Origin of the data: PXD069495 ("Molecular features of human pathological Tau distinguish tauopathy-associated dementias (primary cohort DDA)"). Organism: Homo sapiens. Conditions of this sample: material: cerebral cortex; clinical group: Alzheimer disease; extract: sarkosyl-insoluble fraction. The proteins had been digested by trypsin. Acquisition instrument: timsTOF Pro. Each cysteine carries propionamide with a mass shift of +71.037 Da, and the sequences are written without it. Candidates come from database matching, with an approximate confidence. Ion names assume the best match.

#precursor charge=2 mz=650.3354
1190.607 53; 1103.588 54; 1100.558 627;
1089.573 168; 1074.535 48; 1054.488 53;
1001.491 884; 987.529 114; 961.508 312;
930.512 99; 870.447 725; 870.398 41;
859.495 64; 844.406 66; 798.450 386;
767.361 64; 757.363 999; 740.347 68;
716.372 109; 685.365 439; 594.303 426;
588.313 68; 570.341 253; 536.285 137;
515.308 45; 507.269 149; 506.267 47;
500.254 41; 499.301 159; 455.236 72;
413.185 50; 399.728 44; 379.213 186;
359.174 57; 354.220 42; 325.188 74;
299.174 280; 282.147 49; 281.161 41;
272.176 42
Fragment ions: [(379.213, "y3 +GFR"), (507.269, "y4 +Q"), (594.303, "y5 +S"), (757.363, "y6 +Y"), (870.447, "y7 +L"), (1001.491, "y8 +M"), (1100.558, "y9 +V"), (299.174, "b3 +AQV"), (740.347, "y6-NH3"), (281.161, "b3-H2O"), (282.147, "b3-NH3"), (413.185, "b4-NH3"), (359.174, "internal-QVM")]
Top candidate: AQVMLYSQGFR
ID confidence: 99%
Close rivals: none found
Modifications: none
Molecular formula: C58H90N16O16S
Precursor error: +9.3 ppm
Matched intensity: 59%
Bonds covered: 7 of 10
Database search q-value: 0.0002
Peptide ends: one end was not made by the enzyme